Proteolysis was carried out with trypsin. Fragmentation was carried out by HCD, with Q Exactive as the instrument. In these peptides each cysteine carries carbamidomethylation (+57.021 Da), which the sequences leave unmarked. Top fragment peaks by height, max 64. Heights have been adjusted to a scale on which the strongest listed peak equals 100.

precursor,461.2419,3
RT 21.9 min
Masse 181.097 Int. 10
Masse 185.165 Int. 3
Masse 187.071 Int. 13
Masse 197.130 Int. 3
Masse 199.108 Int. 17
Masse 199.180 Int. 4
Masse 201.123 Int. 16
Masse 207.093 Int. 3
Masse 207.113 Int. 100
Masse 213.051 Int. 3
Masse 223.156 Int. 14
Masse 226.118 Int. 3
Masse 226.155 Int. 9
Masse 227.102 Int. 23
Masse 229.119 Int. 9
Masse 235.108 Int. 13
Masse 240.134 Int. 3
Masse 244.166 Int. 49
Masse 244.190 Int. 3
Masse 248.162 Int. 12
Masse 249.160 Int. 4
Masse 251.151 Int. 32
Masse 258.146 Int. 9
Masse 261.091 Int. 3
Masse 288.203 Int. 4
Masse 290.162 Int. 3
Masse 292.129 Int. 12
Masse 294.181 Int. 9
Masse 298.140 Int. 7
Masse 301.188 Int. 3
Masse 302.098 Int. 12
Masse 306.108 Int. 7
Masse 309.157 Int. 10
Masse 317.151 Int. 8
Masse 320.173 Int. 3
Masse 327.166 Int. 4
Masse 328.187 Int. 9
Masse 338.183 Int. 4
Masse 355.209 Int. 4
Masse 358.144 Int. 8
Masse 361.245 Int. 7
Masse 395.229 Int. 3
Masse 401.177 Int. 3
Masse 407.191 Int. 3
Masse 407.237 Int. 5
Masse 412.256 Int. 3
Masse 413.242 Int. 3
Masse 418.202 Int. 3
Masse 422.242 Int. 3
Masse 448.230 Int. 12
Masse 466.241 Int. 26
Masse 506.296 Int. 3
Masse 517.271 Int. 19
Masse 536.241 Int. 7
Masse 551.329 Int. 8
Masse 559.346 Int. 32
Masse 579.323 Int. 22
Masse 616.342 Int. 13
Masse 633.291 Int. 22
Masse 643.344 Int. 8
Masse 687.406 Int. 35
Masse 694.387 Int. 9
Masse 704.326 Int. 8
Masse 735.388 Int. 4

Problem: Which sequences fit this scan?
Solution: HLSQLVAPEMEK - 99%

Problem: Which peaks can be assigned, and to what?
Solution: 407.191 = y3, 536.241 = y4, 633.291 = y5, 317.151 = y5++, 704.326 = y6, 251.151 = b2, 338.183 = b3, 466.241 = b4, 579.323 = b5, 290.162 = b5++, 258.146 = y2-H2O, 320.173 = b3-H2O, 448.230 = b4-H2O, 223.156 = a2, 551.329 = a5, 298.140 = APE internal, 358.144 = PEM internal, 412.256 = QLVA internal